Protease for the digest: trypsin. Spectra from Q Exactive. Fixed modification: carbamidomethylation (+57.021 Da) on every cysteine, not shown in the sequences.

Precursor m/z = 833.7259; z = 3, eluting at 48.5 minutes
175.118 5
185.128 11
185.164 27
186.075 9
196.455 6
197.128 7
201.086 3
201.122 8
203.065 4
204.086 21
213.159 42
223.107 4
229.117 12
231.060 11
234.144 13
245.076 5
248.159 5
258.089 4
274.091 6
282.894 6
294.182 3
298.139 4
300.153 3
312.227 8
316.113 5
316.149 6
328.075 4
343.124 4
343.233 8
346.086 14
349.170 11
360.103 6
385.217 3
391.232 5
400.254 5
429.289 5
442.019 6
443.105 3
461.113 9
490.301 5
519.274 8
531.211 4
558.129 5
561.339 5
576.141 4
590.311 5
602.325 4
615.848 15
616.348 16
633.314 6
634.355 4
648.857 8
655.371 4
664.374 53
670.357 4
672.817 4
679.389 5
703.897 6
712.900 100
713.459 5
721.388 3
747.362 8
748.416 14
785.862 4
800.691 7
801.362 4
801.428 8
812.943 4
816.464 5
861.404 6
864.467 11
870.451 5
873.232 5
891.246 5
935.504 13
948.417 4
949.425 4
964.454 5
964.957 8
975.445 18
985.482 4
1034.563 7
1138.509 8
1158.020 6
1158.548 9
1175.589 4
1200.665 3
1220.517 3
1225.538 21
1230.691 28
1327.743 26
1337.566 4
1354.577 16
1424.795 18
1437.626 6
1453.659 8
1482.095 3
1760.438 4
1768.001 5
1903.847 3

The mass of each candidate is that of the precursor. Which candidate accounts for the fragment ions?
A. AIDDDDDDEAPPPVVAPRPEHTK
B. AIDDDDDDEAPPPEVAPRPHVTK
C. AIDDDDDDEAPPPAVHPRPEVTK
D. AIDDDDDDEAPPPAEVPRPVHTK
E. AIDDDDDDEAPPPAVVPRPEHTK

A
Totals of matched b and y ions: 18 for A, 14 for B, 14 for C, 15 for D and 16 for E.

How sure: 0.99
Peak identities: 248.159 [y2 +TK], 385.217 [y3 +H], 864.467 [y7], 935.504 [y8 +A], 1034.563 [y9 +V], 1230.691 [y11 +PV], 615.848 [y11^2], 1327.743 [y12 +P], 664.374 [y12^2], 1424.795 [y13 +P], 712.900 [y13^2], 748.416 [y14^2 +A], 812.943 [y15^2 +E], 870.451 [y16^2 +D], 985.482 [y18^2 +DD], 1158.020 [y21^2 +DDD], 185.128 [b2 +AI], 300.153 [b3 +D], 655.371 [y12-H2O^2], 703.897 [y13-H2O^2], 294.182 [PPV internal], 298.139 [EAP internal], 316.113 [DEA internal], 346.086 [DDD internal], 360.103 [DDE internal], 391.232 [PPPV internal], 461.113 [DDDD internal], 490.301 [PPPVV internal], 561.339 [PPPVVA internal], 616.348 [y11^2 isotope]